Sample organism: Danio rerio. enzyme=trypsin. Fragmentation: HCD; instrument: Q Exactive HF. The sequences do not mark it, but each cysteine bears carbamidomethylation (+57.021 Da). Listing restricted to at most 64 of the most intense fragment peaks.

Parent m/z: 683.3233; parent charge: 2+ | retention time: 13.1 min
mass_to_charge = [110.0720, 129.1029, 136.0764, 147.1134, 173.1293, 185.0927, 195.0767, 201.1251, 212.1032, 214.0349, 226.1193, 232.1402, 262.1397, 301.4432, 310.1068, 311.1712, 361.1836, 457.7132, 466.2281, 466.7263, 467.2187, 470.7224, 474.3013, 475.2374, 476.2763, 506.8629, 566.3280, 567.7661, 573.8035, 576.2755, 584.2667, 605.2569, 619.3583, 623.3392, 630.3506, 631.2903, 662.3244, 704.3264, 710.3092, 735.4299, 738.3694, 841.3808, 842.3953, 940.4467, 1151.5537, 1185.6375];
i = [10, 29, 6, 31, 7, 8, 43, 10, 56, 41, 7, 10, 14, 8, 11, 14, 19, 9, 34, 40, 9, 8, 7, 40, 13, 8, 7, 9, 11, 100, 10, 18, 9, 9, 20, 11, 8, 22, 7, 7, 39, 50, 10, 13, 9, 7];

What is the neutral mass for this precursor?
A neutral mass of 1364.632 Da follows from (m/z − 1.00728) × 2.

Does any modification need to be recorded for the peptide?
No reportable modification.

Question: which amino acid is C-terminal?
Arginine (R)

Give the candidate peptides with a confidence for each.
VDPNVHVEDEGR
Probability correct: 99%
Other possibilities: none close

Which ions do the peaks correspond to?
y10++ (576.2755); y7 (841.3808); y6 (704.3264); y3 (361.1836); y5 (605.2569); internal-PNV (311.1712); y8 (940.4467); y2 (232.1402); H immonium (110.0720); y10 (1151.5537); b10++ (567.7661); y8++ (470.7224); b6 (662.3244)